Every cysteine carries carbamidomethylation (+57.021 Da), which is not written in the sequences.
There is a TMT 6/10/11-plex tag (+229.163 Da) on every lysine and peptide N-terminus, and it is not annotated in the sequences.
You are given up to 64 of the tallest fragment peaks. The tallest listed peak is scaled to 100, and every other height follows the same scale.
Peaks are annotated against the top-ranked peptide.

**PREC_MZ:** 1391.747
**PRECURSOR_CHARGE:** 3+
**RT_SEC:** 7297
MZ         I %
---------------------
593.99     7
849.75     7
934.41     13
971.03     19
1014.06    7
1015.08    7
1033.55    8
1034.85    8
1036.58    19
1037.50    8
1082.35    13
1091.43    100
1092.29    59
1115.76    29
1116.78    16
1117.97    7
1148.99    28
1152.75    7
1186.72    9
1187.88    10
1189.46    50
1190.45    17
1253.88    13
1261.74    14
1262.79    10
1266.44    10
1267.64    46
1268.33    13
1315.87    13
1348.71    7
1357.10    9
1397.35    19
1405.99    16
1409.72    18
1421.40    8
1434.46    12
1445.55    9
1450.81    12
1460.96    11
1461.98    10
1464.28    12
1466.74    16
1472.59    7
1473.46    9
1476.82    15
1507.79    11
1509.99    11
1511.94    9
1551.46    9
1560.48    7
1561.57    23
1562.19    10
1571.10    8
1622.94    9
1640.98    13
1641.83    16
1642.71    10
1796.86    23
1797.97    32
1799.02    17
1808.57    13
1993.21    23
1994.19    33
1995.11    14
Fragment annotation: 1115.76 -> y6, 1186.72 -> y7, 593.99 -> y7(2+), 1357.10 -> y9, 1014.06 -> y15(2+), 1091.43 -> y17(2+), 1189.46 -> y19(2+), 1267.64 -> y21(2+), 1571.10 -> y26(2+), 934.41 -> b6, 1033.55 -> b7, 1261.74 -> b9, 1640.98 -> b12, 849.75 -> b13(2+), 1796.86 -> b14, 1993.21 -> b16, 1082.35 -> y17-H2O(2+), 1315.87 -> y22-H2O(2+), 1397.35 -> y23-H2O(2+), 1507.79 -> b11-H2O, 1622.94 -> b12-H2O, 1036.58 -> b17-H2O(2+), 1116.78 -> y6 iso1, 1262.79 -> b9 iso1, 1994.19 -> b16 iso1
ID: EEGPYEVEVTYDGVPVPGSPFPLEAVAPTKPSK
Est. probability: 0.90
Other possibilities: none found
Formula: C184[13C]12H301N38[15N]3O58; Calculated mass: 4172.2178 Da; Share of listed intensity explained: 49%; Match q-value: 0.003; Taxon: Homo sapiens; Stretches of unproven order: E1-E6, E8-V9, T10-D12, P15-V16, P17-G18, S19-E24, A25-V26, P28-K33

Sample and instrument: The sample under study is from Homo sapiens. Cleaved with trypsin. Acquired with CID fragmentation. Fragment masses are of low resolution, good to about 0.5 m/z.